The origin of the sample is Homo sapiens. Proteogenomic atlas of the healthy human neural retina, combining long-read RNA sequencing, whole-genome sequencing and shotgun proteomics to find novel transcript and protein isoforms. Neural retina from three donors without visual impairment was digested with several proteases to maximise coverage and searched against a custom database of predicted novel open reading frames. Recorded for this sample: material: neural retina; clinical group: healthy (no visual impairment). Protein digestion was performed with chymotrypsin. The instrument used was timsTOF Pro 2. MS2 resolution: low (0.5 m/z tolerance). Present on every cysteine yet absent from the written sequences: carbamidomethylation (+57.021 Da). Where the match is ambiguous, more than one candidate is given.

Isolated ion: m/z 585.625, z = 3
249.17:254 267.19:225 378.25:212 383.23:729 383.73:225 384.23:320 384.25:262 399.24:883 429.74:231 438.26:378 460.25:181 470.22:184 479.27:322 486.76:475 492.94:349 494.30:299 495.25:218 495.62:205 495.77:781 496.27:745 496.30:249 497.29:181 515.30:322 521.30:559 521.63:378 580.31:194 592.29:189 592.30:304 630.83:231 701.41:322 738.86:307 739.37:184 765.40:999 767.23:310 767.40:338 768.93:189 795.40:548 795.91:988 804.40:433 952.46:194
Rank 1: QRNPPPNADPNM[Oxidation]KLF
Confidence: near certain
PTMs: oxidation on M12 | Calculated mass: 1753.8570 Da | Explained intensity: 46% | Bond coverage: 7 of 14 | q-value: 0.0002 | Source protein: Far upstream element-binding protein 1 (FUBP1, Q96AE4) | Taxon: Homo sapiens
Fragment matches:
765.40  y6
399.24  b3
495.77  b9 2+
496.27  b4
383.23  y6 2+
795.40  b14 2+
804.40  b7
438.26  b8 2+
492.94  b13 3+
479.27  b4-NH3
738.86  b13 2+
267.19  b2-H2O
592.29  b11-H2O 2+